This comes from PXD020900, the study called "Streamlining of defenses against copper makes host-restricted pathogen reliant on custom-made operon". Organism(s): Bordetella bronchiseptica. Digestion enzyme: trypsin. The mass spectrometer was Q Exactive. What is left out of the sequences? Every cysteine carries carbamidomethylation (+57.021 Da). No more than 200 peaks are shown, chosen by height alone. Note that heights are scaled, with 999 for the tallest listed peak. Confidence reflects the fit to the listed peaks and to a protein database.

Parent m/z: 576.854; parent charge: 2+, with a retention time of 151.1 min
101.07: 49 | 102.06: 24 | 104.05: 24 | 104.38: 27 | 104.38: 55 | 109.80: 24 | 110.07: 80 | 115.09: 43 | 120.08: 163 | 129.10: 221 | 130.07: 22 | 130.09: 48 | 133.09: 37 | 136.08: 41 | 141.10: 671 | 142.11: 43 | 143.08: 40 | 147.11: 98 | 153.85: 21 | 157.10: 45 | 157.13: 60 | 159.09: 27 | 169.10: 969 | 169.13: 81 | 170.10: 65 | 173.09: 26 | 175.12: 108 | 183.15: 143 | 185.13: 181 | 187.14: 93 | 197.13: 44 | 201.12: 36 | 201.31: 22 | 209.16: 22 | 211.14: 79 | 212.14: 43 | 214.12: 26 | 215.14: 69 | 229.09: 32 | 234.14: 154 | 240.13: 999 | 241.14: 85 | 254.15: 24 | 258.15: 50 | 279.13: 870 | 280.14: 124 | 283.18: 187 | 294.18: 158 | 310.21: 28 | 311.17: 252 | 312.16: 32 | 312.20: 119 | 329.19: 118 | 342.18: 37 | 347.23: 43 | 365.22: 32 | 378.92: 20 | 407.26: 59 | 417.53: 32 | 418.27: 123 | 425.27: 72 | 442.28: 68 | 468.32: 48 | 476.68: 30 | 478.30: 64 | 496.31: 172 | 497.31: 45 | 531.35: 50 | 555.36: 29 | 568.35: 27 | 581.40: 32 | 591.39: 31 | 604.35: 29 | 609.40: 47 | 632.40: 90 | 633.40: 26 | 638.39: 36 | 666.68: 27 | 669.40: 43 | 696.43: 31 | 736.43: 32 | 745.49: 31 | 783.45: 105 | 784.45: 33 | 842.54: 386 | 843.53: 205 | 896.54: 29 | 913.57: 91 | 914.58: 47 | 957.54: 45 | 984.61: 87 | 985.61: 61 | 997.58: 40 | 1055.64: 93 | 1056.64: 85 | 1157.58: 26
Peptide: PAAAPLTLALSK
Assignment confidence: high
PTMs: none
Intensity explained: 66%
Species: Bordetella bronchiseptica
Observed mass: 1151.693 Da
Peptide ends: one end was not made by the enzyme
Ion assignments: 240.13 -> b3 | 169.10 -> b2 | 141.10 -> a2 | 842.54 -> y8 | 311.17 -> b4 | 129.10 -> y1-H2O | 843.53 -> y8 M+1 | 283.18 -> a4 | 185.13 -> internal LA | 496.31 -> internal PLTLA | 234.14 -> y2 | 183.15 -> internal PL-CO | 418.27 -> y4 | 147.11 -> y1 | 187.14 -> internal LT-CO | 1055.64 -> y11 | 913.57 -> y9 | 632.40 -> y6 | 984.61 -> y10 | 241.14 -> b3 M+1 | 1056.64 -> y11 M+1 | 211.14 -> internal PL | 425.27 -> internal PLTL | 215.14 -> internal LT | 170.10 -> b2 M+1 | 985.61 -> y10 M+1 | 157.13 -> internal LA-CO | 531.35 -> y5 | 130.09 -> y1-NH3 | 609.40 -> internal PLTLAL | 914.58 -> y9 M+1 | 497.31 -> internal PLTLA M+1 | 197.13 -> internal LT-H2O | 347.23 -> y3 | 142.11 -> a2 M+1 | 115.09 -> internal AA-CO | 212.14 -> a3 | 143.08 -> internal AA | 201.12 -> internal LS | 745.49 -> y7 | 604.35 -> b7-H2O | 896.54 -> y9-NH3 | 633.40 -> y6 M+1 | 214.12 -> internal AAA